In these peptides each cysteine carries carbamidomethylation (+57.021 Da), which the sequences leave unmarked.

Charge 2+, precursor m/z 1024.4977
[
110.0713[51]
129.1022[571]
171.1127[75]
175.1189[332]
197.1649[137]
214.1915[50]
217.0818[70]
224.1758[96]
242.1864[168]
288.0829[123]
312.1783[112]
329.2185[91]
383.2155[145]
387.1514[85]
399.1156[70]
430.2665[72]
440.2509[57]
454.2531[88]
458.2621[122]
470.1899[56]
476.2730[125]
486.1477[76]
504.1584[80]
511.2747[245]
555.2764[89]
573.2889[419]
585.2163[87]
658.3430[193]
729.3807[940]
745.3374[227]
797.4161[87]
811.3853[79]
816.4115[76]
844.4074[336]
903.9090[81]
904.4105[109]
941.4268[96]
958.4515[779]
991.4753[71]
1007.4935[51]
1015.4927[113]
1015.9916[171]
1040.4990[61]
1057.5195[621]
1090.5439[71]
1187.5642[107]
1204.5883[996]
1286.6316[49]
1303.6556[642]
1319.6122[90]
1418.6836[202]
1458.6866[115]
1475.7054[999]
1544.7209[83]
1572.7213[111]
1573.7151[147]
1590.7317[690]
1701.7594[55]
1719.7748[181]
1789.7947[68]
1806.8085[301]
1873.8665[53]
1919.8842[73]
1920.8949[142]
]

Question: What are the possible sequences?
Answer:
#1 KLSEN[+0.9840]GDVFVNDAFGAAHR 99%

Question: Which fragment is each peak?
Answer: 110.07 -> Imm-H, 175.12 -> y1, 214.19 -> a2, 217.08 -> internal SE, 224.18 -> b2-H2O, 242.19 -> b2, 288.08 -> internal N[+0.9840]GD, 312.18 -> y2, 329.22 -> b3, 383.22 -> y3, 387.15 -> internal N[+0.9840]GDV, 430.27 -> a4, 440.25 -> b4-H2O, 454.25 -> y4, 458.26 -> b4, 511.27 -> y5, 555.28 -> b5-H2O, 573.29 -> b5, 658.34 -> y6, 729.38 -> y7, 745.34 -> b7, 816.41 -> a8, 844.41 -> b8, 903.91 -> y17²⁺, 904.41 -> y17²⁺ iso1, 941.43 -> y9-NH3, 958.45 -> y9, 991.48 -> b9, 1015.49 -> prec-H2O²⁺, 1015.99 -> prec-NH3²⁺, 1040.50 -> y10-NH3, 1057.52 -> y10, 1090.54 -> b10, 1187.56 -> b11-NH3, 1204.59 -> b11, 1286.63 -> y12-NH3, 1303.66 -> y12, 1319.61 -> b12, 1418.68 -> y13, 1458.69 -> y14-NH3, 1475.71 -> y14, 1572.72 -> y15-H2O, 1573.72 -> y15-NH3, 1590.73 -> y15, 1701.76 -> y16-H2O, 1719.77 -> y16, 1789.79 -> y17-NH3, 1806.81 -> y17, 1873.87 -> b18, 1919.88 -> y18, 1920.89 -> y18 iso1